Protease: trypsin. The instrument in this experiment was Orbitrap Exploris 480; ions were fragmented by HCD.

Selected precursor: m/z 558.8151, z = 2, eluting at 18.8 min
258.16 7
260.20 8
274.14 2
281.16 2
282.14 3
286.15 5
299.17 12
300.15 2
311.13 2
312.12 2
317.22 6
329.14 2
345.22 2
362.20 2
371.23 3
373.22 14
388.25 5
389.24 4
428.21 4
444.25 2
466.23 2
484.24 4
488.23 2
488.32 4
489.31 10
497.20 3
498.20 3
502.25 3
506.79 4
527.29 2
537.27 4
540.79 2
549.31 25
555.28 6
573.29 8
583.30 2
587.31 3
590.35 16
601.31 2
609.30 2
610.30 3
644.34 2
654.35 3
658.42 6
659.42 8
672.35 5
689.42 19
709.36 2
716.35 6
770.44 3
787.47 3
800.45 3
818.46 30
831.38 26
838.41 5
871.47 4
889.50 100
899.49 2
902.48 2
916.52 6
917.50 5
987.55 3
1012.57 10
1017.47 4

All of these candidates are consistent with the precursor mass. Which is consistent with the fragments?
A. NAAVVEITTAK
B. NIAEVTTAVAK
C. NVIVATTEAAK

Best fit: B
How many b and y ions match? 1 for A, 12 for B and 1 for C.

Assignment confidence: very strong
Ion assignments:
889.50: y9
818.46: y8
689.42: y7
590.35: y6
299.17: b3
489.31: y5
317.22: y3
388.25: y4
428.21: b4
282.14: b3-NH3
800.45: y8-H2O
371.23: y4-NH3
281.16: b3-H2O
345.22: y7++
300.15: int AEV
274.14: int TTA
527.29: b5
899.49: b9
Probable second peptide in the scan: VWDEVDPTR (2+, m/z 558.77): b2 286.15, y3 373.22, y5 587.31, y7 831.38, y8 1017.47